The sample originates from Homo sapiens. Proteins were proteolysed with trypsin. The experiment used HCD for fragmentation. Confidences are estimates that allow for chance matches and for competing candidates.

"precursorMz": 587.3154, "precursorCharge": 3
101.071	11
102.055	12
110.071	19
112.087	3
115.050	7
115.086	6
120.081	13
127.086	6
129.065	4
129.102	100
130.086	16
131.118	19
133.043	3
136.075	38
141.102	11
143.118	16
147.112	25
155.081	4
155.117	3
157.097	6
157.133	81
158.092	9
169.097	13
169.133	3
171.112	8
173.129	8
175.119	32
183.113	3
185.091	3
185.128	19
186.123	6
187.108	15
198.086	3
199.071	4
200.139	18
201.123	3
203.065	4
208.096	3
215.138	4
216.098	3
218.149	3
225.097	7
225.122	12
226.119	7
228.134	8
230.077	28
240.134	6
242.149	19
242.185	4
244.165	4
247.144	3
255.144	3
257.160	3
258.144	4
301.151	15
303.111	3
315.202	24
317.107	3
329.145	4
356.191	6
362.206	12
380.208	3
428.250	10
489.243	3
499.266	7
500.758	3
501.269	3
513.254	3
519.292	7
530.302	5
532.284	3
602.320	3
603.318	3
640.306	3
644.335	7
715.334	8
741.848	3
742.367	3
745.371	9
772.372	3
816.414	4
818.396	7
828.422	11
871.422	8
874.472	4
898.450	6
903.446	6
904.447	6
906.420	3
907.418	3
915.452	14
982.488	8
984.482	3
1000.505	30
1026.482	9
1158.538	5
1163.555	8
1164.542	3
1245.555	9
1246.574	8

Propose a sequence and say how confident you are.
- LQNIKYPSATNNTPAK 99%

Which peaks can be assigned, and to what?
147.112	y1 +K
218.149	y2 +A
315.202	y3 +P
644.335	y6 +NNT
745.371	y7 +T
816.414	y8 +A
903.446	y9 +S
1000.505	y10 +P
500.758	y10 2+
1163.555	y11 +Y
242.149	b2 +LQ
356.191	b3 +N
129.102	y1-H2O
130.086	y1-NH3
200.139	y2-H2O
201.123	y2-NH3
982.488	y10-H2O
225.122	b2-NH3
519.292	NIKY internal
101.071	immonium Q
136.075	immonium Y
904.447	y9 isotope